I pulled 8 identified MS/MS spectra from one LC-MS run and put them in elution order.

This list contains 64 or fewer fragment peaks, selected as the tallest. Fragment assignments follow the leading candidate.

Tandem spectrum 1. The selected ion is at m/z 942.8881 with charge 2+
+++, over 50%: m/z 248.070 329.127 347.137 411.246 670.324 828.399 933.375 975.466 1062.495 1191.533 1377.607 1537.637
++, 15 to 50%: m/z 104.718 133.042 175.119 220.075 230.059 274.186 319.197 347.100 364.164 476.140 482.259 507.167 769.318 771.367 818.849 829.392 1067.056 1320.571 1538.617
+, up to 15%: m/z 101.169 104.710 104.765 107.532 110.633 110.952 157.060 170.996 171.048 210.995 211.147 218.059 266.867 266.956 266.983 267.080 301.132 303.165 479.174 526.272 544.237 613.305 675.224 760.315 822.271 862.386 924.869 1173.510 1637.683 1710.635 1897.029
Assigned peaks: y8 = 828.399; b3-H2O = 329.127; y10 = 1062.495; y11 = 1191.533; y14 = 1537.637; y13 = 1377.607; b3 = 347.137; b2 = 248.070; y3 = 411.246; y6 = 670.324; y9 = 975.466; p-H2O++ = 933.375; y14++ = 769.318; y1 = 175.119; y15++ = 818.849; b2-H2O = 230.059; a1 = 133.042; a2 = 220.075; y7 = 771.367; b4 = 507.167; y12 = 1320.571; y2 = 274.186; internal C[Carbamidomethyl]GEE = 476.140; internal C[Carbamidomethyl]GE = 347.100; y11-H2O = 1173.510; y5 = 613.305; a4 = 479.174; y14-H2O++ = 760.315; b7 = 822.271; b6-H2O = 675.224; y4 = 526.272; internal C[Carbamidomethyl]G = 218.059
Plausible peptides:
* C[Carbamidomethyl]SVC[Carbamidomethyl]GEESFGTGSDHVR with an M+1 precursor 99%
PTMs: carbamidomethylation on C1 and carbamidomethylation on C4; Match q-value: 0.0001; Order taken from the database: C1-S2

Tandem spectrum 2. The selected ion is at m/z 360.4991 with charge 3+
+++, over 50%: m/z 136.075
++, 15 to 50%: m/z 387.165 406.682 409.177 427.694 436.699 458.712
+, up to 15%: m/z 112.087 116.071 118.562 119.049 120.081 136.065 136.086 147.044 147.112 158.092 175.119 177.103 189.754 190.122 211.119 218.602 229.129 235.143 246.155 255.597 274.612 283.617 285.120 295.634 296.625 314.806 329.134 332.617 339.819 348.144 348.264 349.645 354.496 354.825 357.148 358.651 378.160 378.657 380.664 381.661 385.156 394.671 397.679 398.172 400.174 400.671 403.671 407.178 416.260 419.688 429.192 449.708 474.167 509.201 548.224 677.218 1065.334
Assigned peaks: imm(Y) = 136.075; y7++ = 409.177; y8++ = 458.712; y2 = 246.155; a2 = 235.143; y1 = 175.119; y6++ = 358.651; y4 = 416.260; y8-H2O++ = 449.708; p-NH3+++ = 354.825; y7-H2O++ = 400.174; imm(F) = 120.081; p-H2O+++ = 354.496; y1-NH3 = 158.092; y2-NH3 = 229.129; y5++ = 285.120; imm(R-NH3) = 112.087; y6-H2O++ = 349.645
Plausible peptides:
* YVTFDGIAR plus a calcium ion in place of two protons (+37.947 Da), site not determined 90%

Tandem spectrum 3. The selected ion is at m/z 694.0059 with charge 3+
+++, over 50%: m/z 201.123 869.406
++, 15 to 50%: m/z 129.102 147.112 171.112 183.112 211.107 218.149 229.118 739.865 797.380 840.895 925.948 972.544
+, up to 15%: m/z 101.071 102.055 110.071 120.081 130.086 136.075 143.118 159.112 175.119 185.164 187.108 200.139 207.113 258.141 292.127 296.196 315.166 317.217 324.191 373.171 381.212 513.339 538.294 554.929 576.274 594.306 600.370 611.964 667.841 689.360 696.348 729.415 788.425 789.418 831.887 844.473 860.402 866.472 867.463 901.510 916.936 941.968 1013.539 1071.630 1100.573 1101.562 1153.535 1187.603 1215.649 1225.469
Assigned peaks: a2 = 201.123; y17++ = 869.406; b2 = 229.118; y2 = 218.149; y18++ = 925.948; y14++ = 739.865; y16++ = 840.895; y1-H2O = 129.102; y1 = 147.112; y15++ = 797.380; internal LG = 171.112; b2-H2O = 211.107; b3-H2O = 324.191; y11 = 1187.603; y13++ = 696.348; y8 = 866.472; y3 = 317.217; imm(F) = 120.081; y5 = 513.339; y11++ = 594.306; y6 = 600.370; y17-H2O++ = 860.402; y7 = 729.415; internal LG-CO = 143.118; y1-NH3 = 130.086; y10 = 1100.573; y12++ = 667.841; y9 = 1013.539; y3++ = 159.112; internal LGSD = 373.171; a1 = 102.055; y2-H2O = 200.139; internal PVV = 296.196; internal SGF = 292.127; y16-H2O++ = 831.887; b4-H2O = 381.212; y18-H2O++ = 916.936; imm(H) = 110.071
Plausible peptides:
* EVLGSDSGFSSFHESPVVAK with an M+1 precursor 99%
PTMs: none; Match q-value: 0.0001; Order taken from the database: E1-V2, P16-V17

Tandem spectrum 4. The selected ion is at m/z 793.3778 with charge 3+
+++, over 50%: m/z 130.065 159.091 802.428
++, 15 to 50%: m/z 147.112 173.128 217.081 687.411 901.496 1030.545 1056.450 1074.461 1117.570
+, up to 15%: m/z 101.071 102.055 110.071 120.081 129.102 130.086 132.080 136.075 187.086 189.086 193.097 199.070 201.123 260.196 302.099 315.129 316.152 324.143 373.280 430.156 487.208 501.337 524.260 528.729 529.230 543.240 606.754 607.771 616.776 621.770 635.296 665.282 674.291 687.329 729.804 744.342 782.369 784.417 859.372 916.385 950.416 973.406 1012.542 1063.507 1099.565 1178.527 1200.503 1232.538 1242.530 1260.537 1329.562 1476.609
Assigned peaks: imm(W) = 159.091; y7 = 802.428; y8 = 901.496; y10 = 1117.570; y1 = 147.112; b10 = 1074.461; b10-H2O = 1056.450; a2 = 173.128; y9 = 1030.545; internal SE = 217.081; y2 = 260.196; b2 = 201.123; y1-NH3 = 130.086; b4 = 524.260; b9 = 973.406; internal DGEQ = 430.156; y3 = 373.280; y1-H2O = 129.102; y4 = 501.337; imm(Y) = 136.075; b7 = 859.372; b11-H2O++ = 621.770; imm(E) = 102.055; b11 = 1260.537; internal SE-CO = 189.086; b12-H2O++ = 665.282; internal SE-H2O = 199.070; b12-H2O = 1329.562; imm(H) = 110.071; b6 = 744.342; internal GEQ = 315.129; b13 = 1476.609; b8 = 916.385; y7-H2O = 784.417; b10-H2O++ M+1 = 529.230; b5 = 687.329; b11-H2O = 1242.530; b12++ = 674.291; internal WH = 324.143; y10-H2O = 1099.565; imm(Q) = 101.071; b13-H2O++ = 729.804; b9++ = 487.208; internal DGE = 302.099; b10-H2O++ = 528.729; a11 = 1232.538; internal SEV = 316.152
Plausible peptides:
* TVWHYGN[Deamidated]GGTWSEVDGEQILK with an M+1 precursor 90%
PTMs: deamidation on N7; Order taken from the database: T1-V2, W3-H4, D15-E17

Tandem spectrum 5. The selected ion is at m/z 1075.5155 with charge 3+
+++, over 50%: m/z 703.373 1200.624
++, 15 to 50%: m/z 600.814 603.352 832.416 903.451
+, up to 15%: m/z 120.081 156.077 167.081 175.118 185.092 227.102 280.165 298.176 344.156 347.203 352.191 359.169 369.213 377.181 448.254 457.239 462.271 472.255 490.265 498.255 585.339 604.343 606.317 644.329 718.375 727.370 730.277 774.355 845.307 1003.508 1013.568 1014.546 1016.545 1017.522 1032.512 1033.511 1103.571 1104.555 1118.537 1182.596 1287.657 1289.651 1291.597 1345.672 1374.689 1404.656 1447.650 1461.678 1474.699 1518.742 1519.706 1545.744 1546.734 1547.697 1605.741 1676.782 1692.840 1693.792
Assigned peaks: y7 = 703.373; y12 = 1200.624; y9 = 903.451; y8 = 832.416; y12++ = 600.814; b6 = 603.352; y13 = 1287.657; b7 = 718.375; y10 = 1016.545; b5-H2O = 472.255; b5 = 490.265; imm(F) = 120.081; internal PSLAE = 498.255; b14 = 1546.734; y11 = 1103.571; y14 = 1374.689; internal SP = 185.092; y4 = 448.254; y16 = 1518.742; internal PSL-H2O = 280.165; b13 = 1447.650; b4-H2O = 359.169; y1 = 175.118; b4 = 377.181; a5 = 462.271; internal PSL = 298.176; b9 M+1 = 1033.511; y3 = 347.203; b9 = 1032.512; b6-H2O = 585.339; y7++ = 352.191; y13++ = 644.329; internal PSLA = 369.213; internal EP = 227.102; y12-H2O = 1182.596; y6 = 606.317; internal SP-H2O = 167.081
Plausible peptides:
* AGFTLLDWQDGQDVASGSSSPSLAEPSATATR with an M+2 precursor 98%
PTMs: none; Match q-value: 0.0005; Order taken from the database: A1-T4, W8-Q9, D10-D13, A15-S16, G17-S18, S27-A28, A30-T31

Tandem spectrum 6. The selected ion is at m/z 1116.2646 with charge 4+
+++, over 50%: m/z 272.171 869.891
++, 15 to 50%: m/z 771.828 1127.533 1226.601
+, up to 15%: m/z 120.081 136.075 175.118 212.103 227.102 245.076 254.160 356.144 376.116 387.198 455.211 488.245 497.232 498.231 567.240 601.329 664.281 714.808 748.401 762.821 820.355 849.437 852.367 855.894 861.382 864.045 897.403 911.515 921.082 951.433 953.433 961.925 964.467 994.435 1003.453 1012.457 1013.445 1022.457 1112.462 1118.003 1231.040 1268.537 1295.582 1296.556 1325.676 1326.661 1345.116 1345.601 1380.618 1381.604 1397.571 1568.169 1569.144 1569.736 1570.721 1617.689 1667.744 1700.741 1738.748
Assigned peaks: y2 = 272.171; b15++ = 869.891; y9 = 1127.533; b13++ = 771.828; y10 = 1226.601; b20++ = 1118.003; b14++ = 820.355; y8 = 964.467; b18++ = 1012.457; y3 = 387.198; y5 = 601.329; b18-H2O++ = 1003.453; b23++ = 1295.582; y4 = 488.245; y7 = 849.437; internal PEE = 356.144; b24++ = 1345.116; b15-NH3++ = 861.382; b25++ = 1380.618; y1 = 175.118; y6 = 748.401; b28++ = 1568.169; y13 = 1569.736; y11 = 1325.676; b23+++ = 864.045; b29++ = 1617.689; imm(Y) = 136.075; b13-H2O++ = 762.821; b4 = 498.231; imm(F) = 120.081; b12++ = 714.808; b17-NH3++ = 953.433; internal PE = 227.102; internal PNPEE = 567.240; b15 = 1738.748; b2 = 254.160; b22++ = 1231.040; internal MDE = 376.116; internal PEEV = 455.211; internal PSTPN = 497.232; internal NP = 212.103; internal ED = 245.076; b17++ = 961.925; b11++ = 664.281
Plausible peptides:
* RPEDSQAYEHNTNPVPSTPNPEEVAMDEVVYDTFLTDPR with an M+2 precursor 99%
PTMs: none; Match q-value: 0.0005; Order taken from the database: R1-P2, E3-D4, S5-N11, P16-S17, P19-N20, P21-E22, D27-E28

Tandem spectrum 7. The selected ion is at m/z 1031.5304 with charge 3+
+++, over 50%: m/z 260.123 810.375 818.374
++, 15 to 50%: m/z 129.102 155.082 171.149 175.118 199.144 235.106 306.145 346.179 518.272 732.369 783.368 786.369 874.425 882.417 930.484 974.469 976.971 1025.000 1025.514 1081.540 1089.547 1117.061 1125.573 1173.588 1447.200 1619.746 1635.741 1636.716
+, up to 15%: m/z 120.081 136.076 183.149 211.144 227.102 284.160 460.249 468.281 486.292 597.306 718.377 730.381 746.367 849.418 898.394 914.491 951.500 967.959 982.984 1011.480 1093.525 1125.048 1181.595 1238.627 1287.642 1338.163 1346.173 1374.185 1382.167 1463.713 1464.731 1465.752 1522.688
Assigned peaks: y16++ = 810.375; y16 = 1619.746; a2 = 171.149; b2 = 199.144; y22++ = 1117.061; y1 = 175.118; p-NH3+++ = 1025.514; y17++ = 874.425; b5 = 518.272; y20++ = 1025.000; b3 = 346.179; y28++ = 1447.200; b9 = 930.484; internal PG = 155.082; y21++ = 1081.540; y23++ = 1173.588; y19++ = 974.469; y8 = 849.418; b25++ = 1287.642; b7 = 746.367; y15 = 1522.688; y7 = 718.377; imm(F) = 120.081; y26++ = 1338.163
Plausible peptides:
* VVM[Oxidation]ATDLLALTSLKPPGEFGADMTVGSAQR with an M+1 precursor 99%
PTMs: oxidation on M3; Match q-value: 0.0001; Order taken from the database: D6-L7, S12-L13, P16-D22, T24-V25, G26-Q29

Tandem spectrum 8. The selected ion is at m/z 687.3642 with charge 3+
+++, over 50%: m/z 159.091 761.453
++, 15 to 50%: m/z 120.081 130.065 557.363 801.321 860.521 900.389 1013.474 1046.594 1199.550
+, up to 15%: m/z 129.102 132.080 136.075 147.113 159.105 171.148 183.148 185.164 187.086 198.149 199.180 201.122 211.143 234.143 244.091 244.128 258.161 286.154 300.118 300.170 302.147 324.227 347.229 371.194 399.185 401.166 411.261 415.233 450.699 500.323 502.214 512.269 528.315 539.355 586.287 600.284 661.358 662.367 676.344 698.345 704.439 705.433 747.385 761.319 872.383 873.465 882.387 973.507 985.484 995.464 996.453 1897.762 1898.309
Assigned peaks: imm(W) = 159.091; y7 = 761.453; b9 = 1013.474; y5 = 557.363; y8 = 860.521; b8 = 900.389; imm(F) = 120.081; y9 = 1046.594; b7 = 801.321; b10 = 1199.550; y6 = 704.439; b4 = 502.214; internal WV-CO = 258.161; y1-H2O = 129.102; y3 = 347.229; internal PL = 211.143; y2 = 234.143; b3++ = 187.086; internal WV = 286.154; internal LS = 201.122; y1 = 147.113; b10++ = 600.284; b8-H2O = 882.387; internal PLL = 324.227; internal PSD = 300.118; internal PL-CO = 183.148; b7++ = 401.166; internal LW = 300.170; internal GFPL = 415.233; internal PSDVL = 512.269; internal GFP = 302.147; internal PLLS = 411.261; b8++ = 450.699; b9-H2O = 995.464; internal PSDVLW = 698.345; a9 = 985.484; internal PSDV = 399.185; b2 = 244.128; b9-NH3 = 996.453; y5-H2O = 539.355
Plausible peptides:
* DKEEPSDVLWVGFPLLSK with an M+1 precursor 99%
PTMs: none; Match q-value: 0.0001; Order taken from the database: D1-K2, P5-D7, P14-L15

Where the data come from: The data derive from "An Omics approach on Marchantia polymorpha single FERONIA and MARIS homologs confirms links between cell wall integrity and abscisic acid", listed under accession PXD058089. Species: Marchantia polymorpha. Sample conditions: run type: fraction series; material: thallus with rhizoids; pooled conditions: Tak-1, Tak-2, Mpfer-1, Mpmri-1; extract: strong cation exchange fractionation; fraction: SCX fraction 7. Proteins were cut into peptides with trypsin. Peptides were fragmented with HCD and the spectra were recorded on Q Exactive Plus.